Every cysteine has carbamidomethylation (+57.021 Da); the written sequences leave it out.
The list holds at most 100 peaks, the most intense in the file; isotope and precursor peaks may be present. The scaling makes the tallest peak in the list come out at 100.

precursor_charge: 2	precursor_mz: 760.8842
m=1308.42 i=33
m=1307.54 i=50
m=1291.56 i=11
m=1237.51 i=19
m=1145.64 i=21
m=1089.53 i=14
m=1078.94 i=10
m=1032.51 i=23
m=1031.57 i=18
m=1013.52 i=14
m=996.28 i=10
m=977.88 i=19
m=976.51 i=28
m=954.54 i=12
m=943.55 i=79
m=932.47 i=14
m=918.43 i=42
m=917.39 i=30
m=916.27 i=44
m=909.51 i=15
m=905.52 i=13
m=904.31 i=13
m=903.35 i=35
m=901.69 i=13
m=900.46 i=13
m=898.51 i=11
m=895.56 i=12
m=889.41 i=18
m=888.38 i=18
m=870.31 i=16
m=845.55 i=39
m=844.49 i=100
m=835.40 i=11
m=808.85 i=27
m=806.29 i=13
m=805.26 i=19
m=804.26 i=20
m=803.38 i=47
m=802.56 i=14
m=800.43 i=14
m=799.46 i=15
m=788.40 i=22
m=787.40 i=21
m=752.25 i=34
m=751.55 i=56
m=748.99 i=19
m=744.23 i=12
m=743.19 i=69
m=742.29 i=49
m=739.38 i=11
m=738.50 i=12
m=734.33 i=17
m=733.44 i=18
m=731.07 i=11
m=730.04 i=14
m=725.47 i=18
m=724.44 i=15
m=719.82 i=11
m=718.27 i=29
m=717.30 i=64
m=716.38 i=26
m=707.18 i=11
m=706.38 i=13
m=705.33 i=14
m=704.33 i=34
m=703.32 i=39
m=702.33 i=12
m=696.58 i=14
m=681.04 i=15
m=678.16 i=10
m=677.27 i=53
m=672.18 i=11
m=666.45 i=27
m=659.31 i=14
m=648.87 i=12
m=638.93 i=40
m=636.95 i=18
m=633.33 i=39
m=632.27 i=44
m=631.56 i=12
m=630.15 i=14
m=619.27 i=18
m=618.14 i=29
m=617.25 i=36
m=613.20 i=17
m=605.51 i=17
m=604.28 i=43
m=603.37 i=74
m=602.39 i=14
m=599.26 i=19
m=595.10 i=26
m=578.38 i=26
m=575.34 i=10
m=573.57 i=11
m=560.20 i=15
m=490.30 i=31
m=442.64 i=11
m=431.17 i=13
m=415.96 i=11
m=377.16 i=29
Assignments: 844.49 y8+, 943.55 y9+, 603.37 y5+, 751.55 prec-H2O++, 677.27 b6+, 918.43 b9+, 638.93 y12++, 845.55 y8+ 13C, 490.30 y4+, 377.16 y3+, 716.38 y6+ or b7-H2O+, 787.40 y7+ or b8-H2O+, 1031.57 b10+, 560.20 b5-H2O+, 696.58 y13++, 1013.52 b10-H2O+, 659.31 b6-H2O+, 900.46 b9-H2O+, 431.17 b4-H2O+, 678.16 b6+ 13C
Sequences that fit: {"EDFGEVGAIILDSR": 0.99}
Modifications: none | Calculated mass: 1519.7518 Da | Protein: Lipoxygenase (KP509_04G084600, A0A8T2V200) | Organism: Ceratopteris richardii | Precursor neutral mass: 1519.754 Da

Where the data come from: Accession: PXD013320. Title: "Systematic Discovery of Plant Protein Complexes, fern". Sample source (organism): Ceratopteris richardii. Sample conditions: run type: fraction series; material: frond extract; extract: native extract, size exclusion chromatography. The digestion used trypsin. MS/MS acquired on Orbitrap Fusion. Low-resolution MS/MS; allow 0.5 m/z on fragment masses.